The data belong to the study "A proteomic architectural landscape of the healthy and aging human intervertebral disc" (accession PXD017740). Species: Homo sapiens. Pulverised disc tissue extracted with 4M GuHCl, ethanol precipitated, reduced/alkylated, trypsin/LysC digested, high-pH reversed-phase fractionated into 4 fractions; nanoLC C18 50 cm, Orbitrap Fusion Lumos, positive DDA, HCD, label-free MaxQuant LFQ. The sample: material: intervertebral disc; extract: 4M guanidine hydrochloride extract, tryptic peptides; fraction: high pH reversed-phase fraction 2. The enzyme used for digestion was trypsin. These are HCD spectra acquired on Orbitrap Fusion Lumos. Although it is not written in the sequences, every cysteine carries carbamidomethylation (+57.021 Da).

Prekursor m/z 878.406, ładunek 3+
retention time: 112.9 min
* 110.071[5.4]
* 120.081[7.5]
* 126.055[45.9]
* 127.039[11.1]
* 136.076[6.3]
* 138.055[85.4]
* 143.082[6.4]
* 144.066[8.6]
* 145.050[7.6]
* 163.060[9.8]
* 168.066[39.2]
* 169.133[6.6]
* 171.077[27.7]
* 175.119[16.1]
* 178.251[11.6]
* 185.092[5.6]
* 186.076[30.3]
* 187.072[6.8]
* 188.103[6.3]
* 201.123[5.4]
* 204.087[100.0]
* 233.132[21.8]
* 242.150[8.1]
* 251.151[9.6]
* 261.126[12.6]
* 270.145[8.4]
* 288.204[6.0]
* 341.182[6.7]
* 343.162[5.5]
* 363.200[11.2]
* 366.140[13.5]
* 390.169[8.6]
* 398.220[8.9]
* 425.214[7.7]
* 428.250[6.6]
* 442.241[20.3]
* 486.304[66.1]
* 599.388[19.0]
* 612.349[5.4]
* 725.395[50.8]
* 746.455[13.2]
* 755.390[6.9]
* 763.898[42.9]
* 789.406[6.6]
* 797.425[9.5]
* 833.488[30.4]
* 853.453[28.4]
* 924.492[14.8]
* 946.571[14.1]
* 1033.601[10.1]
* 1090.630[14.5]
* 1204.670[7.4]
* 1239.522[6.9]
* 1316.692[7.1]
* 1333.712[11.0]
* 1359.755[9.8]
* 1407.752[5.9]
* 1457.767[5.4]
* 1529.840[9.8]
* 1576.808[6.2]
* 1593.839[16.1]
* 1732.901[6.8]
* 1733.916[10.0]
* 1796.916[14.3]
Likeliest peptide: M(ox)IENGSLSFLPTLR with an N-glycan of about 1038 Da, composition not settled, taking the precursor as the M+1 isotope peak
Probability: 0.90
Neutral mass: 2632.196 Da
Matched peaks:
204.087: HexNAc
138.055: HexNAc fragment
486.304: y4
168.066: HexNAc-2H2O
833.488: y7
186.076: HexNAc-H2O
233.132: a2
599.388: y5
1593.839: Y0
175.119: y1
1090.630: y10
1796.916: Y1
946.571: y8
366.140: HexHexNAc
746.455: y6
261.126: b2
1333.712: y12
1033.601: y9
797.425: Y0++
144.066: HexNAc fragment
390.169: b3
120.081: imm F
1204.670: y11
1316.692: y12-NH3
288.204: y2
201.123: int SL